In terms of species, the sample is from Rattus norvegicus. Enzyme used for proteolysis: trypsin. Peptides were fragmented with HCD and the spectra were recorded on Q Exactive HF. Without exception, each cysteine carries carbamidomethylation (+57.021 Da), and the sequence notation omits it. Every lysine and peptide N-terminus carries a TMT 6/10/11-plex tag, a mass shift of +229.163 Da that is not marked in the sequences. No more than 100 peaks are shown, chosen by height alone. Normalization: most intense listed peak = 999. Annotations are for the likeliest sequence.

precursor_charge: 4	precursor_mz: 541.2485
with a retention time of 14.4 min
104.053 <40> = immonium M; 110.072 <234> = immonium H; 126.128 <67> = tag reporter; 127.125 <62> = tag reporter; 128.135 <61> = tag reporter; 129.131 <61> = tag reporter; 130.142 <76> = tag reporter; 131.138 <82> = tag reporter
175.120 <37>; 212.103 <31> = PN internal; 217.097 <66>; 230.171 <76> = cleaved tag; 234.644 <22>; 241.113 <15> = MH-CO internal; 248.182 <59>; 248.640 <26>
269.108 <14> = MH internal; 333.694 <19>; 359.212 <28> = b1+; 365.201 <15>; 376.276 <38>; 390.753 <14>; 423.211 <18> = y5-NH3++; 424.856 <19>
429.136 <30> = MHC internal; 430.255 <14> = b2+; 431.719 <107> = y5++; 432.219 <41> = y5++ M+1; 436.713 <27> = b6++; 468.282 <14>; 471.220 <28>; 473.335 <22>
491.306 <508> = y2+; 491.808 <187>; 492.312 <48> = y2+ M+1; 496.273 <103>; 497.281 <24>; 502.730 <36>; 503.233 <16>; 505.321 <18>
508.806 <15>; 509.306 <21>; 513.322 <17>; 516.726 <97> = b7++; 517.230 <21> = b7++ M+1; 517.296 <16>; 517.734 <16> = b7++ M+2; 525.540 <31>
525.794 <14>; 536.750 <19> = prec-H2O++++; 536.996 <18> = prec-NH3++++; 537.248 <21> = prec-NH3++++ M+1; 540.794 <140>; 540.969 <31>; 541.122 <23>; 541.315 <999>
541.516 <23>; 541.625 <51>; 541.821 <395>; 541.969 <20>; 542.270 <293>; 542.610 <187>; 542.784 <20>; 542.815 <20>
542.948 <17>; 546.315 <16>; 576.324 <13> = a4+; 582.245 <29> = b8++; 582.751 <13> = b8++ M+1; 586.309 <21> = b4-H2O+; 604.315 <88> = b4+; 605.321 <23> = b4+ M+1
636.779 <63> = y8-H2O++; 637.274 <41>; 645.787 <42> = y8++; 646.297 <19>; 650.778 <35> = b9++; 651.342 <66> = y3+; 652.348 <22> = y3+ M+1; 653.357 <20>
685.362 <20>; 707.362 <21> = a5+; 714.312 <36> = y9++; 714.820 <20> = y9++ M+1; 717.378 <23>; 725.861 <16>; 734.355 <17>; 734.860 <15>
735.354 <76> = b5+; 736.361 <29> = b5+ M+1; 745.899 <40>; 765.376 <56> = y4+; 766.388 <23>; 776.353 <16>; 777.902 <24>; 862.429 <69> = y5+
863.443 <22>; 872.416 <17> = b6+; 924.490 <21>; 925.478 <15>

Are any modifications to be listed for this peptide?
No, nothing to report.

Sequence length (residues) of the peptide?
A total of 14 residues.

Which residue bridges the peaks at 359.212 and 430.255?
The distance between the peaks is 71.043, which fits the residue mass of alanine (A), 71.037.

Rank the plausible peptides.
EASSMHCMHPNCKD (99%)